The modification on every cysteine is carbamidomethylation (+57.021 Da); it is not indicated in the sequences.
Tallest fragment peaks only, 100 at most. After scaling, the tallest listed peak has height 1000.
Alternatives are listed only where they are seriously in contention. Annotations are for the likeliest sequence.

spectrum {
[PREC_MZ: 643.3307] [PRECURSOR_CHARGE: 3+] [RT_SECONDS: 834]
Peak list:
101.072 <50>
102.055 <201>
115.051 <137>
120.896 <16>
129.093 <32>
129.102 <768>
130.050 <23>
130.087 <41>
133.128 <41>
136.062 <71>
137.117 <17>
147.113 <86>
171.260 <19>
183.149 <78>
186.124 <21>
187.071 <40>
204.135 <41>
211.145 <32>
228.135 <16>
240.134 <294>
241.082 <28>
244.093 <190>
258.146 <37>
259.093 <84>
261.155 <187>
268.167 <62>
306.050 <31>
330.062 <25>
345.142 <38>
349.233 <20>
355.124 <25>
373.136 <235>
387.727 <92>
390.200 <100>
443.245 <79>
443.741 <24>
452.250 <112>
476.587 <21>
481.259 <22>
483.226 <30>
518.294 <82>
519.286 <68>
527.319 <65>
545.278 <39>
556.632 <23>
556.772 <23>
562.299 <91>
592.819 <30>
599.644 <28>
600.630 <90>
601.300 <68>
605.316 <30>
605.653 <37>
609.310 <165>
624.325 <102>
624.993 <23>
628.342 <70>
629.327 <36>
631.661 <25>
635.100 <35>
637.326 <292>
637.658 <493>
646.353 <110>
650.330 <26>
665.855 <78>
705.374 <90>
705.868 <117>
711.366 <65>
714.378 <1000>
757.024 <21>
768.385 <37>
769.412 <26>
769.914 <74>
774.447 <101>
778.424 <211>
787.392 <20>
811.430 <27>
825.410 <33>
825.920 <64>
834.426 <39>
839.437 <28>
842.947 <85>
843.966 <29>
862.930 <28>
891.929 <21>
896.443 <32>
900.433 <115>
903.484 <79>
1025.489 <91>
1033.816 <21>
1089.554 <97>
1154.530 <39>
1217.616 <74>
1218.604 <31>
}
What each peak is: 147.113 y1; 204.135 y2; 261.155 y3; 390.200 y4; 518.294 y5; 646.353 y6; 774.447 y7; 387.727 y7++; 903.484 y8; 452.250 y8++; 1089.554 y10; 545.278 y10++; 1217.616 y12; 609.310 y12++; 665.855 y13++; 714.378 y14++; 778.424 y15++; 842.947 y16++; 562.299 y16+++; 605.316 y17+++; 624.325 y18+++; 115.051 b2; 244.093 b3; 373.136 b4; 711.366 b7; 768.385 b8; 839.437 b9; 896.443 b10; 1025.489 b11; 1154.530 b12; 834.426 b16++; 862.930 b17++; 129.102 y1-H2O; 130.087 y1-NH3; 186.124 y2-H2O; 628.342 y6-H2O; 629.327 y6-NH3; 443.245 y8-H2O++; 443.741 y8-NH3++; 705.374 y14-H2O++; 705.868 y14-NH3++; 769.412 y15-H2O++; 769.914 y15-NH3++; 355.124 b4-H2O; 483.226 b5-H2O; 825.410 b16-H2O++; 345.142 a4; 811.430 a9; 637.326 precursor-H2O+++; 637.658 precursor-NH3+++; 183.149 PI-CO internal; 187.071 GE internal; 211.145 PI internal; 240.134 EK-H2O internal; 241.082 EE-H2O internal; 258.146 EK internal; 259.093 EE internal; 268.167 PIG internal; 101.072 imm(Q); 102.055 imm(E); 605.653 y17+++ M+1
Call: GGEEKPIGAGEEKQKEGGK
ID confidence: 99%
PTMs: none; Formula: C80H134N24O31; Calculated mass: 1926.9647 Da; Mass error: +2.9 ppm; Intensity explained: 86%; From protein: Threonine--tRNA ligase 1, cytoplasmic (TARS1, P26639); Position in protein: 14-32; Protein's organism: Homo sapiens; Neutral mass: 1926.970 Da

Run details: The sample was prepared from Homo sapiens. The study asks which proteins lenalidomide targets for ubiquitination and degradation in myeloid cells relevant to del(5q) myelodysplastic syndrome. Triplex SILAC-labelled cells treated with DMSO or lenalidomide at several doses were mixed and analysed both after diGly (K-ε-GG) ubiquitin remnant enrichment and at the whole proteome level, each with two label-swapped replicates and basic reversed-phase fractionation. The sample: extract: whole proteome; method: triplex SILAC (light/medium/heavy), basic reversed-phase fractionation, Q Exactive; silac mix: light DMSO, medium lenalidomide 1 uM, heavy lenalidomide 10 uM; fraction: 03. Acquired with HCD fragmentation.